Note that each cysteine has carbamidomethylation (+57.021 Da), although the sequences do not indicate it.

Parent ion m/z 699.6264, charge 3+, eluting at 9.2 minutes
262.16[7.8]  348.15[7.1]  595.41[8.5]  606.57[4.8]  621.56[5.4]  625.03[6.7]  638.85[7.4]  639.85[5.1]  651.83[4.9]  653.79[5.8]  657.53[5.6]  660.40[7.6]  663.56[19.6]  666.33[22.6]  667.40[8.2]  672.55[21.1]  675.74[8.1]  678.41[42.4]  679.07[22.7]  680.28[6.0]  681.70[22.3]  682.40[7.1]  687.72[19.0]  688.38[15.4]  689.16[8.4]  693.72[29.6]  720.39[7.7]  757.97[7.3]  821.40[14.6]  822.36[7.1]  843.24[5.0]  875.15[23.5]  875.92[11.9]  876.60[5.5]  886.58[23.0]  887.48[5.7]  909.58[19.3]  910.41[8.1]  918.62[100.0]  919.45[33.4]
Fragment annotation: 262.16: b2, 348.15: y4, 595.41: y13++, 638.85: b12++, 666.33: b6-H2O or y20+++, 693.72: p-H2O+++, 720.39: y8, 757.97: y16++, 821.40: y9, 822.36: y9 13C, 875.15: y18++, 918.62: y19++
Likeliest peptide: TCSSM(ox)TSHGSSHTSGVESGGK (0.90)
Mass error: +1.8 ppm
Share of listed intensity explained: 40%
Backbone bonds with an ion: 7 of 20
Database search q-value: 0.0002
Precursor neutral mass: 2095.857 Da
Order not fixed by the main ion series: T1-C2, S4-M5, T6-H8, G9-H12, S14-E17, S18-K21

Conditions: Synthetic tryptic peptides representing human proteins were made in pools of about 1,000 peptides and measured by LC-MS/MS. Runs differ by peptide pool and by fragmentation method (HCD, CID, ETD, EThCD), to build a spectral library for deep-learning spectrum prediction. Spectra from Orbitrap Fusion ETD, fragmentation method CID. Fragment masses are of low resolution, good to about 0.5 m/z. These are synthetic peptides, not a digest.